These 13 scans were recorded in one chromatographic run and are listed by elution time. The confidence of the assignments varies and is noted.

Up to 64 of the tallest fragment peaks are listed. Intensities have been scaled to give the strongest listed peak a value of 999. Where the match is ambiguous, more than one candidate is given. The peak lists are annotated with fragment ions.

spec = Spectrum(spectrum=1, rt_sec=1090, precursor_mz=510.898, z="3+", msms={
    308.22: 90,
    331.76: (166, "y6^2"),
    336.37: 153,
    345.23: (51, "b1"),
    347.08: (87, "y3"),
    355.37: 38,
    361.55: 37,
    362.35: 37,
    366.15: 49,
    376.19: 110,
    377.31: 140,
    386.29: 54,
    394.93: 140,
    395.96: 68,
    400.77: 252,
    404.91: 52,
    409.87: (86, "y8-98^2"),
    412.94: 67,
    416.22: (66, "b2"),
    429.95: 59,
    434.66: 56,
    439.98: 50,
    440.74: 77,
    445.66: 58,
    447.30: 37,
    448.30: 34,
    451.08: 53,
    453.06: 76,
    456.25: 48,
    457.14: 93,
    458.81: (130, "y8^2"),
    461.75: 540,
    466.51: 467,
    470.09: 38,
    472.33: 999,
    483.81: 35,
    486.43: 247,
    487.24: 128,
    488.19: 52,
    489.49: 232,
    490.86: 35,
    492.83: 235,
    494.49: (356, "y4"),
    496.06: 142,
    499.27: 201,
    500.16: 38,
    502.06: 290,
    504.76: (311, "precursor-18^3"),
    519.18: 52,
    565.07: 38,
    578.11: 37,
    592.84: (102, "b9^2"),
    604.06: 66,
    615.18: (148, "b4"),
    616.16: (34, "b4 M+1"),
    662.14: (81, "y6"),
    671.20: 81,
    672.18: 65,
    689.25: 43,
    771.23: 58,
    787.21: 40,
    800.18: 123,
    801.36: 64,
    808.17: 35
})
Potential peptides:
  [TMT6plex]-DAAQSS[Phospho]PAFGDR | probable, 90%
  [TMT6plex]-DAAQS[Phospho]SPAFGDR | unlikely, 10%

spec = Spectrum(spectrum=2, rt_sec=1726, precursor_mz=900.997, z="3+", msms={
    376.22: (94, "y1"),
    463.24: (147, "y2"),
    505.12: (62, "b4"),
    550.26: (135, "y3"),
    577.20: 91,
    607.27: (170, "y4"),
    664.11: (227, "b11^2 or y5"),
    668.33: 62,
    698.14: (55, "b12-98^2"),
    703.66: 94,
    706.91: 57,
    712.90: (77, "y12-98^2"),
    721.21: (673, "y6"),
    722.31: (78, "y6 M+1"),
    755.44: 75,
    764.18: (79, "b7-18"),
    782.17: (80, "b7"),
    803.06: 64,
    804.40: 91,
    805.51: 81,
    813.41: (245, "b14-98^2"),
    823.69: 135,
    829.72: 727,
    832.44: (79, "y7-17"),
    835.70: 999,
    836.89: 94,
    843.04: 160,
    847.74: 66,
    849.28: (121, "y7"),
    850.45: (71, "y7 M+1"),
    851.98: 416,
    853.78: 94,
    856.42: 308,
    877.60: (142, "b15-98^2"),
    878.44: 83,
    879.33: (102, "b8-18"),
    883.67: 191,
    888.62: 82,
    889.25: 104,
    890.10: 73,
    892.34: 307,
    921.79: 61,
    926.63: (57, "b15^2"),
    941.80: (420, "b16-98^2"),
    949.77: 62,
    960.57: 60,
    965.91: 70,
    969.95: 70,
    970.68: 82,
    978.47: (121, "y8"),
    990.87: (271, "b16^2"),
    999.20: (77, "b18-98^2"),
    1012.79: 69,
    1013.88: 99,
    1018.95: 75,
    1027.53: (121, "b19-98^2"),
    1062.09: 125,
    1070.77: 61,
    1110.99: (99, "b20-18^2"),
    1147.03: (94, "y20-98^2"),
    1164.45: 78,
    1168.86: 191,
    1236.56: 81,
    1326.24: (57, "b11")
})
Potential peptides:
  [Acetyl]-MHGHGGYDS[Phospho]DFS[Phospho]DDEQGGGSSK[TMT6plex] | probable, 95%

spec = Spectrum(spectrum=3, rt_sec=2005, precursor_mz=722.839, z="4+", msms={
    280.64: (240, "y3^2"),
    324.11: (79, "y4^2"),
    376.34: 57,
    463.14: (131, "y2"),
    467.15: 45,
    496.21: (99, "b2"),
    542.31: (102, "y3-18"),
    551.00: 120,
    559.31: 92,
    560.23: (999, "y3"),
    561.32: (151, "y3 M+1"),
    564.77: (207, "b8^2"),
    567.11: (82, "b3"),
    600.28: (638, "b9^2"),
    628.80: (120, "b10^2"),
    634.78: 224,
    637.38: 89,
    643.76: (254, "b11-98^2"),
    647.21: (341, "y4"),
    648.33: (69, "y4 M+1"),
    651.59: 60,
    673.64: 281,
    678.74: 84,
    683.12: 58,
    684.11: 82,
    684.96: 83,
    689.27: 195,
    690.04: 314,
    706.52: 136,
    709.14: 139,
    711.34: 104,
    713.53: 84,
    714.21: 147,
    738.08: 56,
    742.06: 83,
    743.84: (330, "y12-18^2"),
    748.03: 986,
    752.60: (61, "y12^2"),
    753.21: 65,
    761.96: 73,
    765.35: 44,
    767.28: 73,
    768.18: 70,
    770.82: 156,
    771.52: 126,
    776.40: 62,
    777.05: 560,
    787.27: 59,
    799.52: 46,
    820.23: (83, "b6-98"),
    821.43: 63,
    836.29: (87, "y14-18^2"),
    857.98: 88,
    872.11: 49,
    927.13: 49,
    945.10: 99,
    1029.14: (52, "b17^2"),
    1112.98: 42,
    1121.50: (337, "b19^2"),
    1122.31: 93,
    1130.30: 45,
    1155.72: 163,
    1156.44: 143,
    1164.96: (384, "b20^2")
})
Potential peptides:
  [TMT6plex]-HEAPSS[Phospho]PLAGQPC[Carbamidomethyl]GDDQNASPSK[TMT6plex] | probable, 90%
  [TMT6plex]-HEAPS[Phospho]SPLAGQPC[Carbamidomethyl]GDDQNASPSK[TMT6plex] | unlikely, 10%

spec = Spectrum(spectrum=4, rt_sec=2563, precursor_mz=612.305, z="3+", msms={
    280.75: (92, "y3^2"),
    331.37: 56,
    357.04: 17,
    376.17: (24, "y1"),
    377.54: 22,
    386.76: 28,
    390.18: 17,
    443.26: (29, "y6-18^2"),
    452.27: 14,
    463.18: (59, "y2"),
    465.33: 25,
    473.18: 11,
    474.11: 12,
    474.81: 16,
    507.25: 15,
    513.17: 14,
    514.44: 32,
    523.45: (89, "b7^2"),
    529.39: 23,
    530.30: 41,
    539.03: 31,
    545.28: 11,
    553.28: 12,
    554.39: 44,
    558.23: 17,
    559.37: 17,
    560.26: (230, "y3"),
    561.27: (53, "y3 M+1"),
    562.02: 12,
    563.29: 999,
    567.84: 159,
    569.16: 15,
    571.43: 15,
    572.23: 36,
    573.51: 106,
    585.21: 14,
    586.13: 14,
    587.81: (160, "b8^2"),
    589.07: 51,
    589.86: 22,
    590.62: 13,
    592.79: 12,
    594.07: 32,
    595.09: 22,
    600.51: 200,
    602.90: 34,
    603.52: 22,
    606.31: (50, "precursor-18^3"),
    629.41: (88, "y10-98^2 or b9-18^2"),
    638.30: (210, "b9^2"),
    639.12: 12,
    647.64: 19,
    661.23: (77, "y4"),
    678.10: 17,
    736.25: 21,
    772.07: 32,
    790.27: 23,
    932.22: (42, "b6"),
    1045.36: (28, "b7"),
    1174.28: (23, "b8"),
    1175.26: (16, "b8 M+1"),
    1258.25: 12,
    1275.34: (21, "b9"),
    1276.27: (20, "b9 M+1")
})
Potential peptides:
  [TMT6plex]-YSS[Phospho]NGNLETPSK[TMT6plex] | probable, 85%
  [TMT6plex]-Y[Phospho]SSNGNLETPSK[TMT6plex] | unlikely, 10%

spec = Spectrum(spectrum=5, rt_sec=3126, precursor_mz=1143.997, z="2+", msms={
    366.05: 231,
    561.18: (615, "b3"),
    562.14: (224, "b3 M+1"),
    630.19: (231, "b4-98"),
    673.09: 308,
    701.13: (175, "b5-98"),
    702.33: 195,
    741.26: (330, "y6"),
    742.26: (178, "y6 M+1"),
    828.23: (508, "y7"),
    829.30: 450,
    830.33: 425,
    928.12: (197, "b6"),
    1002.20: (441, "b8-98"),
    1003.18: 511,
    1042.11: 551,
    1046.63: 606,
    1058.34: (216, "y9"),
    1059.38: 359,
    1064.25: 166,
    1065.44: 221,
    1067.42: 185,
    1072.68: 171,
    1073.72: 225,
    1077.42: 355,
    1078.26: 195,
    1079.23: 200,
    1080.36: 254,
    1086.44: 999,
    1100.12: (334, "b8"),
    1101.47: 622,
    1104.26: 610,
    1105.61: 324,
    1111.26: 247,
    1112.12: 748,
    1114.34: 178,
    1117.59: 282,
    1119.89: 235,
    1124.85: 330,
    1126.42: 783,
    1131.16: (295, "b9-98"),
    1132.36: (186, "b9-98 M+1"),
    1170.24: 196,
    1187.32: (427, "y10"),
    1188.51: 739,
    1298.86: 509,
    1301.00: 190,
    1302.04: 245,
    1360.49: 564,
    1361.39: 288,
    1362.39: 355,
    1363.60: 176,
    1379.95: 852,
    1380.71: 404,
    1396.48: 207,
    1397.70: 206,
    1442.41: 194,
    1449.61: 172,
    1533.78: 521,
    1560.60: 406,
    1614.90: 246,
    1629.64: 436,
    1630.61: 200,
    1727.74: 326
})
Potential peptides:
  [TMT6plex]-ESDS[Phospho]AEGDETESPEQLVR | likely, 75%
  [TMT6plex]-ES[Phospho]DSAEGDETESPEQLVR | unlikely, 15%

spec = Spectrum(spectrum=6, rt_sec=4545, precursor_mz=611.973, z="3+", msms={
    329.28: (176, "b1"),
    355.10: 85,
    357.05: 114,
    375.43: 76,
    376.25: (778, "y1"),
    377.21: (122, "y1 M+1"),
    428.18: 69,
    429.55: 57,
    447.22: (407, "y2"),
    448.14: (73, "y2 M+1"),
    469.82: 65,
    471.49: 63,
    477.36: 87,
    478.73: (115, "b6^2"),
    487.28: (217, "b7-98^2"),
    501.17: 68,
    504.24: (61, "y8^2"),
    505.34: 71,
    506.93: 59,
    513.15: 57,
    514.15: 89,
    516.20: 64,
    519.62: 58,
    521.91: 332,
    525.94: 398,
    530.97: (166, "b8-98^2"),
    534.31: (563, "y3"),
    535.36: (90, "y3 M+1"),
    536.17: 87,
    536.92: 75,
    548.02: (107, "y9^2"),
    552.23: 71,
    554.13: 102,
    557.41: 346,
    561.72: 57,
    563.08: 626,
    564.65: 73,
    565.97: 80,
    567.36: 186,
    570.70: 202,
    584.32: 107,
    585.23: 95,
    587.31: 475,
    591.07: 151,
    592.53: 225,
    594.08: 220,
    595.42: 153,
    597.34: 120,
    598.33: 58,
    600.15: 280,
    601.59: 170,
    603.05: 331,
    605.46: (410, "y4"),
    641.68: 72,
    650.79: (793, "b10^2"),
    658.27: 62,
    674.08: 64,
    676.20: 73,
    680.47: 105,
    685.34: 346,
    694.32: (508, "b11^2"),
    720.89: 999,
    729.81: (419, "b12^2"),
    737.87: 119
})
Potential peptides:
  [TMT6plex]-VPS[Phospho]FSEDSAASAK[TMT6plex] | likely, 65%
  [TMT6plex]-VPSFS[Phospho]EDSAASAK[TMT6plex] | unlikely, 35%

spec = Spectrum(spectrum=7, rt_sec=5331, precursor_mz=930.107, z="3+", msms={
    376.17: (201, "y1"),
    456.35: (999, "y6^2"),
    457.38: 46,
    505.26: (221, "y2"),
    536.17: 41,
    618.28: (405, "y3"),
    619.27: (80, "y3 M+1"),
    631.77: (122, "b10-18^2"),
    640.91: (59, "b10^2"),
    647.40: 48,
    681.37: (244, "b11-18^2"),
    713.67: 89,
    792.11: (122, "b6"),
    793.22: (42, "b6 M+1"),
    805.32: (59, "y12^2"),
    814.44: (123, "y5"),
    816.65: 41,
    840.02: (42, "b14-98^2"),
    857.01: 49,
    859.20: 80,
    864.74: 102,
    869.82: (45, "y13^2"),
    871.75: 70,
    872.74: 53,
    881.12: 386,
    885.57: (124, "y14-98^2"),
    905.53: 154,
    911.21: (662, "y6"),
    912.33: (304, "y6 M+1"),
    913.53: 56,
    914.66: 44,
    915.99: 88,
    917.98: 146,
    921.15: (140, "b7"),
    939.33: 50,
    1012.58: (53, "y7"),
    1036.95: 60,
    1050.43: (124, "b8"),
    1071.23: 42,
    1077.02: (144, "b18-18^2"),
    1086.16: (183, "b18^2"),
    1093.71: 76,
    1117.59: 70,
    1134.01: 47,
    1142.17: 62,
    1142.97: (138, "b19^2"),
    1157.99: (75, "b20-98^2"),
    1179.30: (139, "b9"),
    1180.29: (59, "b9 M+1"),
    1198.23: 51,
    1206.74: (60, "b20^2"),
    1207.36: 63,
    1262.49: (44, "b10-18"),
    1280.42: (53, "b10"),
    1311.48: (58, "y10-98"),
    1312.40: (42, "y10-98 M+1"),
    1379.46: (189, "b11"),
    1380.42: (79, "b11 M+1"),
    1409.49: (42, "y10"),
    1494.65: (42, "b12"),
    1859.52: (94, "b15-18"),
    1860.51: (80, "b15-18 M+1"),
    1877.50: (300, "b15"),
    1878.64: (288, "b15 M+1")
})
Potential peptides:
  [TMT6plex]-SSSDSVEEETVDS[Phospho]DTPPVLEK[TMT6plex] | probable, 90%
  [TMT6plex]-SSSDSVEEETVDSDT[Phospho]PPVLEK[TMT6plex] | unlikely, 5%

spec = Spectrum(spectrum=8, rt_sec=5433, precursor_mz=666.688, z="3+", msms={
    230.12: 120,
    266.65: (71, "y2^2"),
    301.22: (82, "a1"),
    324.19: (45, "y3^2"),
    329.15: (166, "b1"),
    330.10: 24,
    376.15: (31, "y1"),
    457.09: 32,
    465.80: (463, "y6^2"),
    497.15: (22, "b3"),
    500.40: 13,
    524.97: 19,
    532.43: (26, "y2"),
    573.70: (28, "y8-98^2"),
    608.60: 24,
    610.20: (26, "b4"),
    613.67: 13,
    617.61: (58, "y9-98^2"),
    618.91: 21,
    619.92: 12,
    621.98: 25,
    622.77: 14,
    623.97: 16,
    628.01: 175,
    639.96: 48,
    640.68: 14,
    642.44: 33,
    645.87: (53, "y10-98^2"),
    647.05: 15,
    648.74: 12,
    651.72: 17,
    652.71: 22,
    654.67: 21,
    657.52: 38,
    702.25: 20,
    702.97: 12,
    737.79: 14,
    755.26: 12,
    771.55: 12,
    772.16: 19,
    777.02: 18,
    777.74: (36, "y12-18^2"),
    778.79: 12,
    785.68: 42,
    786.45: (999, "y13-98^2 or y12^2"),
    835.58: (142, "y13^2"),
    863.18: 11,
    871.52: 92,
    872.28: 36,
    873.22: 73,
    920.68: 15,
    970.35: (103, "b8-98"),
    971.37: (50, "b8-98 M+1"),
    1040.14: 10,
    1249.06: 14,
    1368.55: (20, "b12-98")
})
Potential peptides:
  [TMT6plex]-VPAIGSFS[Phospho]PGEDRK[TMT6plex] | confident, 99%

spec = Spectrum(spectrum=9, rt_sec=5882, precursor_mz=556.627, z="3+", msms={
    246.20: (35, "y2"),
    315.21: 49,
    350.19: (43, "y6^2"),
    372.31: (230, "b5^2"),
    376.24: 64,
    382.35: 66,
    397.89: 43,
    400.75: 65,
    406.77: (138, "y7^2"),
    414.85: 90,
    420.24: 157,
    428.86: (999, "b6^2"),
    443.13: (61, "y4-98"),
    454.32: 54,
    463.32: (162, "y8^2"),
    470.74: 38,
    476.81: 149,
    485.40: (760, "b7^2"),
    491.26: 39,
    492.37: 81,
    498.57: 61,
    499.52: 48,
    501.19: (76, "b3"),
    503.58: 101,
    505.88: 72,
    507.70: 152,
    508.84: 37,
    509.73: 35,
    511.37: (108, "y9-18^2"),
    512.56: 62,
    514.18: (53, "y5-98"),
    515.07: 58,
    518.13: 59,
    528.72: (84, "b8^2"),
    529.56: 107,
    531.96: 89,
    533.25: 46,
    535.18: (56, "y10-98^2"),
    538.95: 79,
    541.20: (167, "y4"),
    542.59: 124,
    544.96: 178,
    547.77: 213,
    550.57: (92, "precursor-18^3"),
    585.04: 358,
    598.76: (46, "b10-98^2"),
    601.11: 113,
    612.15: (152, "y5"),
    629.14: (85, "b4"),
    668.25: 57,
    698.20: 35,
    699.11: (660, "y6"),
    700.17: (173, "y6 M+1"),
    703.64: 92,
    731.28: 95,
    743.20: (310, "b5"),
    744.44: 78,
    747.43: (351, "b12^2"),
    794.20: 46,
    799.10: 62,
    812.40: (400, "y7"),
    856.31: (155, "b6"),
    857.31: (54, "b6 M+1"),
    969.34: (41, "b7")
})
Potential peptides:
  [TMT6plex]-ASLQNLLSAS[Phospho]QAR | confident, 98%

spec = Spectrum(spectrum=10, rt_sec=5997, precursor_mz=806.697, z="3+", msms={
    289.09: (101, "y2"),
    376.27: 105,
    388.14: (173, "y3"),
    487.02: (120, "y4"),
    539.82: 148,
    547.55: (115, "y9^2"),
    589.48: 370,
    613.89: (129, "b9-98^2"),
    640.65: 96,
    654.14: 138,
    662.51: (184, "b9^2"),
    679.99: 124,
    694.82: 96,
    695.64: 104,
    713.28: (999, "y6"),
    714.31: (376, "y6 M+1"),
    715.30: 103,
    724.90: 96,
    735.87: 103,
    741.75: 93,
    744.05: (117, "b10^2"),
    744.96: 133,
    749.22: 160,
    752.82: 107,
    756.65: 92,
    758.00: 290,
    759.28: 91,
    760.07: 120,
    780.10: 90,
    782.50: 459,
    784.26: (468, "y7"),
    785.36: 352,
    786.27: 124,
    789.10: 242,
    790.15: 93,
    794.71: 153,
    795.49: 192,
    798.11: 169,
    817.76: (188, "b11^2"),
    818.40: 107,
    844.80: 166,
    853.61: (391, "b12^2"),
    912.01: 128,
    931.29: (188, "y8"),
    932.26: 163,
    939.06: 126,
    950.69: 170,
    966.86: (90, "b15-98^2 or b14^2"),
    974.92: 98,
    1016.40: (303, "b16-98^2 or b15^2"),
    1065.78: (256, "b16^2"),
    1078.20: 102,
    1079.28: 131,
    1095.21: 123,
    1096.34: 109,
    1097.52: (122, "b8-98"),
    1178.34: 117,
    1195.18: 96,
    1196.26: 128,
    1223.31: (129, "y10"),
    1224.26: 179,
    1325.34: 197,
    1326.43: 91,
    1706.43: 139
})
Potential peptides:
  [TMT6plex]-AYS[Phospho]FC[Carbamidomethyl]GTVEYM[Oxidation]APEVVNR | likely, 70%
  [TMT6plex]-AY[Phospho]SFC[Carbamidomethyl]GTVEYM[Oxidation]APEVVNR | unlikely, 25%
  [TMT6plex]-AYSFC[Carbamidomethyl]GT[Phospho]VEYM[Oxidation]APEVVNR | unlikely, 5%

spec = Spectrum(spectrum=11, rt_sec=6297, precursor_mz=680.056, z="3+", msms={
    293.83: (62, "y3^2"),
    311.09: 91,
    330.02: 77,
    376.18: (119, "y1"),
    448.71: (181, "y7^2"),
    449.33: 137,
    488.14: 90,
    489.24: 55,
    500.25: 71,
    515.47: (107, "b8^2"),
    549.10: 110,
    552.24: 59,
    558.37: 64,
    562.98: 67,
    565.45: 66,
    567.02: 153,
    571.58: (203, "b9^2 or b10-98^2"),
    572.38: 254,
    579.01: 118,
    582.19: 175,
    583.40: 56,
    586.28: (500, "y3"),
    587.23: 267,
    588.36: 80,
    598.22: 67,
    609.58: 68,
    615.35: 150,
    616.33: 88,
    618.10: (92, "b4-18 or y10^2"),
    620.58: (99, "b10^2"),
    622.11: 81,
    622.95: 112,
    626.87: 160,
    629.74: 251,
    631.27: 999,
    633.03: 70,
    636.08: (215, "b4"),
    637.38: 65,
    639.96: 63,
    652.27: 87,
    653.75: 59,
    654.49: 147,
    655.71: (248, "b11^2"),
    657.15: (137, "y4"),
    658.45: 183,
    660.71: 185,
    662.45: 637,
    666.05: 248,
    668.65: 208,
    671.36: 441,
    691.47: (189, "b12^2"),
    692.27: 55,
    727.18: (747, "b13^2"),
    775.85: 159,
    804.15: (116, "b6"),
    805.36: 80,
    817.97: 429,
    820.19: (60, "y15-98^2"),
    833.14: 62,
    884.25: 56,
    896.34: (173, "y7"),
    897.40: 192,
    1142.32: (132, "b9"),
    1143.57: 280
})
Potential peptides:
  [TMT6plex]-AS[Phospho]PAPAPQIPAAAPLK[TMT6plex] | probable, 90%

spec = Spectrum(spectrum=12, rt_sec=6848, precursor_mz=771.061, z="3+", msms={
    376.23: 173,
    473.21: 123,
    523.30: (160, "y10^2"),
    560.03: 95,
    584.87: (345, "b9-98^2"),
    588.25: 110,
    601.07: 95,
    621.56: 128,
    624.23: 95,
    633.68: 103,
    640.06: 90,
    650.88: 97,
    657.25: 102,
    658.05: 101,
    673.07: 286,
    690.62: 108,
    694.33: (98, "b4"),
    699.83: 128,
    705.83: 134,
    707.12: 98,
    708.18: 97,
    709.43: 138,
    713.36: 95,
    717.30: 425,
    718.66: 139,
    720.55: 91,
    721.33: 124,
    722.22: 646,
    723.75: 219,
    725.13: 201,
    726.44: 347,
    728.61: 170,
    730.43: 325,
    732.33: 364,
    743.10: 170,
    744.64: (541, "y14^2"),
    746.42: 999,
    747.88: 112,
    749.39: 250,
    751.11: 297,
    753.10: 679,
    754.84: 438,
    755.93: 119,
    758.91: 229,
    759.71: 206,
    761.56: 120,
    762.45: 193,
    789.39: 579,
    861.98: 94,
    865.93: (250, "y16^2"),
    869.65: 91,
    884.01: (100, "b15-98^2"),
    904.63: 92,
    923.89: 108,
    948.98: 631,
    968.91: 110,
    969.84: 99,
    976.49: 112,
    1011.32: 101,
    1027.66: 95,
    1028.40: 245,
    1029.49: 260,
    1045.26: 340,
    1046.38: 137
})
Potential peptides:
  [TMT6plex]-S[Phospho]PSLESLSRPPSLGFGNTR | likely, 80%
  [TMT6plex]-SPS[Phospho]LESLSRPPSLGFGNTR | unlikely, 20%

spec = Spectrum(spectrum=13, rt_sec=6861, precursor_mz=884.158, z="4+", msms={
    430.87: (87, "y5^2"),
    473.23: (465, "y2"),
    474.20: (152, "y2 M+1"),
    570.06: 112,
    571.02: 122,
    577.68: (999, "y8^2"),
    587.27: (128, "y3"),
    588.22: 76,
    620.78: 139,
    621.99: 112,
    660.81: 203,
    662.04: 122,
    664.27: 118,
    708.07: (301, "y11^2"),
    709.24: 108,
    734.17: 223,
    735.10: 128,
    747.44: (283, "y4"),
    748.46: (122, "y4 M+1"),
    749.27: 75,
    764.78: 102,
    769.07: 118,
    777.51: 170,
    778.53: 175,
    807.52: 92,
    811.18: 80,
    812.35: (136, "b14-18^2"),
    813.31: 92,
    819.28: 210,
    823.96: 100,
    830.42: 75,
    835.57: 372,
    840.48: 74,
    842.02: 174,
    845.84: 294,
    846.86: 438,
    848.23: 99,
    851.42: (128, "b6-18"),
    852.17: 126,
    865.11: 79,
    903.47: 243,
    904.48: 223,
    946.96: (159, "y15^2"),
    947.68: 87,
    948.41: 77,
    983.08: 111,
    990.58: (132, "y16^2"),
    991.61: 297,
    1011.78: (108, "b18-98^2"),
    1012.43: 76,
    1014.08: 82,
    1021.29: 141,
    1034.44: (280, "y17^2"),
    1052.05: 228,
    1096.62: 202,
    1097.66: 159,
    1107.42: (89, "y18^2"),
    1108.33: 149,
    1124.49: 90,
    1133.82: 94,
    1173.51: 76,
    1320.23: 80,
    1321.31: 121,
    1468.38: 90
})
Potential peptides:
  [TMT6plex]-SSMSSC[Carbamidomethyl]GSSGYFSSS[Phospho]PTLSSSPPVLC[Carbamidomethyl]NPK[TMT6plex] | unlikely, 30%
  [TMT6plex]-SSMSSC[Carbamidomethyl]GSSGYFSSSPT[Phospho]LSSSPPVLC[Carbamidomethyl]NPK[TMT6plex] | unlikely, 20%
  [TMT6plex]-SSMSSC[Carbamidomethyl]GSSGYFSSSPTLS[Phospho]SSPPVLC[Carbamidomethyl]NPK[TMT6plex] | unlikely, 20%
  [TMT6plex]-SSMSSC[Carbamidomethyl]GSSGYFSS[Phospho]SPTLSSSPPVLC[Carbamidomethyl]NPK[TMT6plex] | unlikely, 10%

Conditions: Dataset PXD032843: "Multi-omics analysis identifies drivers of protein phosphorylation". Organism of origin: Mus musculus. Sample conditions: strain: Collaborative Cross strains (mixed in multiplex); material: liver; treatment: fasted 6 hours; extract: Fe-NTA phosphopeptide enrichment; multiplexed samples: male and female mice of 58 Collaborative Cross strains plus pooled reference. Proteins were digested with trypsin. The peptide ions were fragmented by CID. Fragment masses are of low resolution, good to about 0.5 m/z.